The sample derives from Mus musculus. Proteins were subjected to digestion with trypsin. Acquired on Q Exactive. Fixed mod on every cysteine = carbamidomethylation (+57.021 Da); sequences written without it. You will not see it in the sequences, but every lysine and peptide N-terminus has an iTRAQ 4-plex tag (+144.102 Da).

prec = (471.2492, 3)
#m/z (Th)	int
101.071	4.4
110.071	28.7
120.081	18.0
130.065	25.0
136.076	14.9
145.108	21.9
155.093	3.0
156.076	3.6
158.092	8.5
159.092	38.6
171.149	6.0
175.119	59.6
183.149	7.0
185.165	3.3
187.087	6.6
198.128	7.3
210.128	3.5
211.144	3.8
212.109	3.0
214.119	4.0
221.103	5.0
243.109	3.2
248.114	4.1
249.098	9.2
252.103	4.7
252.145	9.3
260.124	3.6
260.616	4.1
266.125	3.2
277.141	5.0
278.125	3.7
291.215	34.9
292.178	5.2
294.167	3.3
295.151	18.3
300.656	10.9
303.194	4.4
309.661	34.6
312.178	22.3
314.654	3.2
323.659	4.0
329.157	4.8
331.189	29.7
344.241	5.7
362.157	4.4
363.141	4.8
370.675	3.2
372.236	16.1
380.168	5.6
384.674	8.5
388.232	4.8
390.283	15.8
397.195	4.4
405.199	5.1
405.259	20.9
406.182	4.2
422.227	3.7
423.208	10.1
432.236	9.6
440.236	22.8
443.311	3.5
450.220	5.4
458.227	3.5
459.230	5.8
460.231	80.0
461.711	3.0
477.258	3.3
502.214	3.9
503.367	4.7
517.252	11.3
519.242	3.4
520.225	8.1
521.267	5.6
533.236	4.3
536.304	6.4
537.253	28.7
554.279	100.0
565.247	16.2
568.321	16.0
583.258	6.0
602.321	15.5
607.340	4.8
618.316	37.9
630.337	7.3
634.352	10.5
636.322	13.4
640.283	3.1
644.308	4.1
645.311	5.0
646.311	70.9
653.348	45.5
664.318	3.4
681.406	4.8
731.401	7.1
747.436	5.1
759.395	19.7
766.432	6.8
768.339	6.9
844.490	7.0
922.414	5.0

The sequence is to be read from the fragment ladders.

The precursor at m/z 471.2492 with charge 3+ has a neutral mass of 1410.726 Da.

For the y series, read from the C-terminus and start from water plus a proton (19.018):
y1 175.119: +156.101 = R
y2 312.178: +137.059 = H
y3 440.236: +128.058 = Q
y4 554.279: +114.043 = N
y5 653.348: +99.069 = V
y6 766.432: +113.084 = L/I
What remains between the final y ion and the whole peptide (MH+)? 645.30 = a gap, left open

We read the b series from the N-terminus, starting from a proton (1.007):
b1 331.189: +330.182 = W with the terminal +144.10
b2 460.231: +129.042 = E
b3 646.311: +186.080 = W
b4 759.395: +113.084 = L/I

Peptide match WEWLVNQHR; calc. mass 1410.728 Da. The ladders do not distinguish L from I.

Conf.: very strong, 99%
Marked peaks: 554.279 = y4+ | 460.231 = b2+ | 646.311 = b3+ | 175.119 = y1+ | 653.348 = y5+ | 159.092 = immonium W | 618.316 = a3+ | 331.189 = b1+ | 110.071 = immonium H | 537.253 = y4-NH3+ | 440.236 = y3+ | 312.178 = y2+ | 145.108 = cleaved tag | 759.395 = b4+ | 295.151 = y2-NH3+ | 636.322 = y5-NH3+ | 423.208 = y3-NH3+ | 432.236 = a2+ | 158.092 = y1-NH3+ | 731.401 = a4+ | 766.432 = y6+ | 380.168 = internal-NQH | 303.194 = a1+ | 101.071 = immonium Q | 214.119 = internal-VN | 422.227 = y3-H2O+ | 294.167 = y2-H2O+ | 266.125 = internal-QH | 243.109 = internal-NQ | 212.109 = y3-NH3++